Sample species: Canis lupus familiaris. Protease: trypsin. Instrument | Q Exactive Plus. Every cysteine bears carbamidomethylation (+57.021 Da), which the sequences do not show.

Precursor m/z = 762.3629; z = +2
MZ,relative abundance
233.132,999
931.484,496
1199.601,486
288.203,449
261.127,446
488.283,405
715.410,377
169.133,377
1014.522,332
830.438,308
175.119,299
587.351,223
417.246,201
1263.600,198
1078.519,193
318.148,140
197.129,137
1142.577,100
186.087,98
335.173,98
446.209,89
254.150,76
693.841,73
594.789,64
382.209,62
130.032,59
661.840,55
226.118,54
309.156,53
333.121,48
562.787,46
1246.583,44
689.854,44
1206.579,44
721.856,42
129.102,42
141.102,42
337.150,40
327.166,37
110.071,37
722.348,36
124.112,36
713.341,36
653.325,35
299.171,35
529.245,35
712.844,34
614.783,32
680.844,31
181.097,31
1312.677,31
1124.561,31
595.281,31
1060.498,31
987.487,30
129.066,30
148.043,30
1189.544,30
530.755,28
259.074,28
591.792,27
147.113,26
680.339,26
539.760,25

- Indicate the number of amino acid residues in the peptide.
  A total of 13 residues.

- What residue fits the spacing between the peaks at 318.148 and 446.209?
  A residue mass of 128.059, that of glutamine (Q), matches the observed gap of 128.061.

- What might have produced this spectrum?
  M[Oxidation]LGQM[Oxidation]TDQVAELR - 0.99

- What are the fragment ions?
  175.12 [y1] | 186.09 [internal GQ] | 197.13 [b2-CH4SO] | 233.13 [a2] | 254.15 [b3-CH4SO] | 261.13 [b2] | 288.20 [y2] | 299.17 [internal LGQ] | 318.15 [b3] | 333.12 [internal GQM[Oxidation]] | 382.21 [b4-CH4SO] | 417.25 [y3] | 446.21 [b4] | 488.28 [y4] | 529.25 [b5-CH4SO] | 530.76 [y9-H2O²⁺] | 539.76 [y9²⁺] | 587.35 [y5] | 594.79 [y10-H2O²⁺] | 595.28 [y10-NH3²⁺] | 715.41 [y6] | 830.44 [y7] | 931.48 [y8] | 1014.52 [y9-CH4SO] | 1078.52 [y9] | 1142.58 [y10-CH4SO] | 1189.54 [y10-NH3] | 1199.60 [y11-CH4SO] | 1206.58 [y10] | 1246.58 [y11-NH3] | 1263.60 [y11]

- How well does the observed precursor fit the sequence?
  -0.5 ppm, based on a calculated m/z of 762.3633.

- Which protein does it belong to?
  Vinculin (VCL, A0A8C0REK5), residues 327 to 339 (other genes whose proteins hold it: 1).

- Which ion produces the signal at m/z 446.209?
  m/z 446.209 corresponds to b4, i.e. the first 4 residues (MLGQ), charge 1+.

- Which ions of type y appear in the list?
  y1, y2, y3, y4, y5, y6, y7, y8, y9, y10 and y11.